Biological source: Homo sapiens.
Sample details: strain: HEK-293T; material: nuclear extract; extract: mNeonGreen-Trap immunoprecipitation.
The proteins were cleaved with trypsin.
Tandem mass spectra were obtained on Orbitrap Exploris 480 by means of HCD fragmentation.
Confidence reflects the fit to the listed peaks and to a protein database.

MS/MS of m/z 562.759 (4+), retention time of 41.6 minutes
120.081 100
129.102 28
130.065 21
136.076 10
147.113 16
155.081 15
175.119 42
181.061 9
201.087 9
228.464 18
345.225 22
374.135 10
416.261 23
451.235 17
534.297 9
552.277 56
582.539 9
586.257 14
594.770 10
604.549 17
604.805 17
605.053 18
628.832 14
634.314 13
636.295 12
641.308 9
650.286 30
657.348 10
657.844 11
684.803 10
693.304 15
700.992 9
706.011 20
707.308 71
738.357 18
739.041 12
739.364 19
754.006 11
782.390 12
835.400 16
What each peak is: 120.08 -> Imm-F, 175.12 -> y1, 552.28 -> y4, 586.26 -> b9^2+, 650.29 -> b10^2+, 707.31 -> b11^2+, 738.36 -> y5
Call: DQEERERNNQNPWTFER 0.90
Modified residues: none | Molecular formula: C93H138N32O34 | Monoisotopic mass: 2247.0053 Da | Cleavages seen: 6 of 16 | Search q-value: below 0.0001 | From protein: Large ribosomal subunit protein uL16m (MRPL16, Q9NX20) | Precursor neutral mass: 2247.007 Da | Stretches of unproven order: D1-N9, T14-E16